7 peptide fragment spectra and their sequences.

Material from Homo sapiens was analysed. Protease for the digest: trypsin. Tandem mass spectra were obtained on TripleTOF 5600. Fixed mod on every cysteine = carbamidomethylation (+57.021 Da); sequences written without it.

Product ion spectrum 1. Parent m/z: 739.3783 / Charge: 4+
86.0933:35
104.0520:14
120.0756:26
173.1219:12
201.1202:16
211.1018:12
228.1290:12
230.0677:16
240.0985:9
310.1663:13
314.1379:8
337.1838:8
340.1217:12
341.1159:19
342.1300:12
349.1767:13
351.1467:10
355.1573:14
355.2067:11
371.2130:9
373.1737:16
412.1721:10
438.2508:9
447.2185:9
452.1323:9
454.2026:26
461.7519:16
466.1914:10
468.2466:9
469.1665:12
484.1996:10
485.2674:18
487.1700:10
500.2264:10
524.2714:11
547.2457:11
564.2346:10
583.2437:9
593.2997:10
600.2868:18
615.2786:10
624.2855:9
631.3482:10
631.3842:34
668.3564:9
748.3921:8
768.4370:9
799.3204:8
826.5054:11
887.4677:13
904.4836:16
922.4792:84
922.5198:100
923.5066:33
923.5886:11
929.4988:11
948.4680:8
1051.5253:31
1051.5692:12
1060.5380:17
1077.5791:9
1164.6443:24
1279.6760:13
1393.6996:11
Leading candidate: VQSGLDLFSMLLEQNDLEPGHTELLR
Match confidence: probable
Intensity explained: 32%; Taxon: Homo sapiens
Peak identities: imm M = 104.0520; b_4-17 = 355.1573; int(SGLD) = 373.1737; y_8(2+) = 461.7519; b_5-17 = 468.2466; b_5 = 485.2674; b_6 = 600.2868; y_5 = 631.3842; y_6 = 768.4370; y_8-18 = 904.4836; y_8 = 922.5198; y_9 = 1051.5692; y_10 = 1164.6443; y_11 = 1279.6760; y_12 = 1393.6996

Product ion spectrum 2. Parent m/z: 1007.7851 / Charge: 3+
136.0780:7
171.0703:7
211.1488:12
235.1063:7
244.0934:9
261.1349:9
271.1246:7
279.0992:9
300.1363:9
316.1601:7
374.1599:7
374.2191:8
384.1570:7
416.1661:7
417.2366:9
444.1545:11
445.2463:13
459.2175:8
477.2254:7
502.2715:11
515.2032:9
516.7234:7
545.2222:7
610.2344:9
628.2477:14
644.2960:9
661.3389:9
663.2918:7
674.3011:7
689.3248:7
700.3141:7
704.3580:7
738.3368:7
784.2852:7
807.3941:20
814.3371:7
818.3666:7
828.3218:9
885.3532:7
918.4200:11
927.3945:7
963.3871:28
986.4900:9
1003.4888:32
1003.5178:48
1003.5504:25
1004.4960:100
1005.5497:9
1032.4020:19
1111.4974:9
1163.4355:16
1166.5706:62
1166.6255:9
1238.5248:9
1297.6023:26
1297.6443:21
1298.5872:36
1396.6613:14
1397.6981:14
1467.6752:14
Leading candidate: NEAETTSMVSMPLYAVMYPVFNELER
Match confidence: probable
Intensity explained: 26%; Taxon: Homo sapiens
Peak identities: imm Y = 136.0780; b_2 = 244.0934; int(PLYA) = 445.2463; y_8(2+) = 502.2715; b_5 = 545.2222; b_6-18 = 628.2477; y_6 = 807.3941; y_16(2+) = 986.4900; y_8 = 1003.5178; y_9 = 1166.5706; y_10 = 1297.6443

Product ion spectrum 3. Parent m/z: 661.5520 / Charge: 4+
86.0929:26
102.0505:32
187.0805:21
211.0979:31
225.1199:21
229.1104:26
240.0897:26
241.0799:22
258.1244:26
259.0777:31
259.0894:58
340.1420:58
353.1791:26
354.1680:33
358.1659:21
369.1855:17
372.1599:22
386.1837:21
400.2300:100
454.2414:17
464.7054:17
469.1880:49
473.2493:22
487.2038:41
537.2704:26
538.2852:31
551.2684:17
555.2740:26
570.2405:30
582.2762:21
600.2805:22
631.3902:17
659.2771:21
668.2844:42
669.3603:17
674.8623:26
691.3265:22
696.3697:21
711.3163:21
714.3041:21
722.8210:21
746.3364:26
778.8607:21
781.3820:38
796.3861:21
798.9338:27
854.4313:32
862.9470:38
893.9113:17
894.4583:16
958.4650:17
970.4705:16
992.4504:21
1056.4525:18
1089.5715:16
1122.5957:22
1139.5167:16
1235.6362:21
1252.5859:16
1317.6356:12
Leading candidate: EVEELEQLTQQLM[+15.9949]QDM[+15.9949]EHPQR
Match confidence: probable
Intensity explained: 26%; Taxon: Homo sapiens
Peak identities: b_3 = 358.1659; y_3 = 400.2300; y_7(2+) = 464.7054; b_4-18 = 469.1880; b_4 = 487.2038; b_5-18 = 582.2762; b_5 = 600.2805; b_6-18 = 711.3163; y_11-17(2+) = 714.3041; y_11(2+) = 722.8210; y_14(2+) = 893.9113; b_8 = 970.4705; y_8-64 = 992.4504; y_8 = 1056.4525

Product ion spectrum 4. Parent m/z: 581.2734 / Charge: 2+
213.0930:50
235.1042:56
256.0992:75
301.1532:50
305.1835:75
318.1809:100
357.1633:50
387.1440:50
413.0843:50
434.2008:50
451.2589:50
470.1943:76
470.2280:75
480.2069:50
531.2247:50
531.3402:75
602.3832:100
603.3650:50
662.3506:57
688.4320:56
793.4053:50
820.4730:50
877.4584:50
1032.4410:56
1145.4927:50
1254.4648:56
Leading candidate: [-17.0265]-QWATSSLSWL
Match confidence: probable
Intensity explained: 14%; Taxon: Homo sapiens
Peak identities: y_2 = 318.1809; b_4 = 470.1943; y_7 = 793.4053

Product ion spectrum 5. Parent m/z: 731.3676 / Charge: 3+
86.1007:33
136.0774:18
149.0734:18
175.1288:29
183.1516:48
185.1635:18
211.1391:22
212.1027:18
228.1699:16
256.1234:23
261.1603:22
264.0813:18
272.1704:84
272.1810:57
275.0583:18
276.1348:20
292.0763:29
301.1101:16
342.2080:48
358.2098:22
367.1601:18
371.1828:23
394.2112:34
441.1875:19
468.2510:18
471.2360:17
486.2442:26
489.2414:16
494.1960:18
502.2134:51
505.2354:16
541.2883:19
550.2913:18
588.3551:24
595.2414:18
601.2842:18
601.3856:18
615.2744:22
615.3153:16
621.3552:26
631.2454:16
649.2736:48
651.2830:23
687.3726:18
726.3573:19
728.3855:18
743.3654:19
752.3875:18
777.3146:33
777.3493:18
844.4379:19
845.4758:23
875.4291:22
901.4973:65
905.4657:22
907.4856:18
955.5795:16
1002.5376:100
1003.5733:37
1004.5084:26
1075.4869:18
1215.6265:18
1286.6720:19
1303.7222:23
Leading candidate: MCPIFQISNVTGENLDLLK
Match confidence: probable
Intensity explained: 24%; Taxon: Homo sapiens
Peak identities: a_2 = 264.0813; b_2 = 292.0763; int(GEN) = 301.1101; int(PIF) = 358.2098; b_4 = 502.2134; y_5 = 601.3856; b_5 = 649.2736; b_6 = 777.3493; y_8 = 901.4973; y_9 = 1002.5376; y_11 = 1215.6265

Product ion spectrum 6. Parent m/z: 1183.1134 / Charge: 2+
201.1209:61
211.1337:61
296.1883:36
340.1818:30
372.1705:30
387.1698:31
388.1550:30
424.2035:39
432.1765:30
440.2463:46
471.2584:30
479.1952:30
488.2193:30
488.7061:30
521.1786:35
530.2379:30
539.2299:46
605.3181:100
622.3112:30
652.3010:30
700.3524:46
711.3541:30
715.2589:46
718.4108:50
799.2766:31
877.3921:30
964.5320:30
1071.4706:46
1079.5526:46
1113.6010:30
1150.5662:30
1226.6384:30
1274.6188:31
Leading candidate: LSIQPLTQEEFDFVLSLEEK
Match confidence: probable
Intensity explained: 25%; Taxon: Homo sapiens
Peak identities: b_2 = 201.1209; y_5 = 605.3181; y_6 = 718.4108; y_8 = 964.5320; y_9 = 1079.5526; y_10 = 1226.6384

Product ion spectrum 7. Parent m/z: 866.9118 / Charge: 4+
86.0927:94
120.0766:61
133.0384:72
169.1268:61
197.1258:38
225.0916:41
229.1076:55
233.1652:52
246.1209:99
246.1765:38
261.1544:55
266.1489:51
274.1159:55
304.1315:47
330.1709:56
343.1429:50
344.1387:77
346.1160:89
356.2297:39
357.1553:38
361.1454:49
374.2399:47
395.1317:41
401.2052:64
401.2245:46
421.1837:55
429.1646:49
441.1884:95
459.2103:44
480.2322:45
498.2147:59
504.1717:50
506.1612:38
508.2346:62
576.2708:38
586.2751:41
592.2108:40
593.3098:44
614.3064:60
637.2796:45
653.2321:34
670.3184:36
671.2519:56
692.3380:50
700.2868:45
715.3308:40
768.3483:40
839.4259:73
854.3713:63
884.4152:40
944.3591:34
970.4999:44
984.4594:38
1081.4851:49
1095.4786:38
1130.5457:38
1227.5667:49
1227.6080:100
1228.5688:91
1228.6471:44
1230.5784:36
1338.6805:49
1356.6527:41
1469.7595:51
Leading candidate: FLCSLFAPVCLDDLDETIQPCHSLCVQVK
Match confidence: probable
Intensity explained: 16%; Taxon: Homo sapiens
Peak identities: a_2 = 233.1652; y_2 = 246.1765; y_3-18 = 356.2297; y_3 = 374.2399; b_3 = 421.1837; y_10(2+) = 614.3064; b_7 = 839.4259; y_8 = 970.4999; y_9 = 1130.5457; y_10 = 1227.6080